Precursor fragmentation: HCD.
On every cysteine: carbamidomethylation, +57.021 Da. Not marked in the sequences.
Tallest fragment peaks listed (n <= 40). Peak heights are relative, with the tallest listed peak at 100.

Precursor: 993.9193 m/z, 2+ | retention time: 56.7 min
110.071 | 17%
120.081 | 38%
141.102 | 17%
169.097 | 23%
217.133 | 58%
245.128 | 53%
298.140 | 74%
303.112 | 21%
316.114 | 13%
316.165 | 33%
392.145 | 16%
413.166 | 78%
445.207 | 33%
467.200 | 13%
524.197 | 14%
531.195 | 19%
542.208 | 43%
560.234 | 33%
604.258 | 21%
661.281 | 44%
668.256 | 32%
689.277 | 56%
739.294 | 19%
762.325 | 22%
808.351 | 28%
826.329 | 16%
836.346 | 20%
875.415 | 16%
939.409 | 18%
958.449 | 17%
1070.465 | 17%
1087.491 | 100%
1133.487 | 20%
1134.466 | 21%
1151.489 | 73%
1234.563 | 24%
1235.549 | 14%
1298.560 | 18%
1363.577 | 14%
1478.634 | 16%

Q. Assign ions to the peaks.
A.
* 303.112 = y2
* 531.195 = y4
* 668.256 = y5
* 739.294 = y6
* 826.329 = y7
* 939.409 = y8
* 1151.489 = y10
* 1298.560 = y11
* 245.128 = b2
* 316.165 = b3
* 445.207 = b4
* 560.234 = b5
* 689.277 = b6
* 836.346 = b7
* 467.200 = y4-CH4SO
* 604.258 = y5-CH4SO
* 762.325 = y7-CH4SO
* 875.415 = y8-CH4SO
* 1087.491 = y10-CH4SO
* 1133.487 = y10-H2O
* 1134.466 = y10-NH3
* 1234.563 = y11-CH4SO
* 1478.634 = y13-CH4SO
* 217.133 = a2
* 661.281 = a6
* 808.351 = a7
* 141.102 = int(PA-CO)
* 169.097 = int(PA)
* 298.140 = int(PAE)
* 316.114 = int(AED)
* 392.145 = int(DEF)
* 413.166 = int(PAED)
* 542.208 = int(PAEDE)
* 110.071 = immonium H
* 120.081 = immonium F

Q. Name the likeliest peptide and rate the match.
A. FPAEDEFPDLSAHNNHM[Oxidation] (confidence 0.99)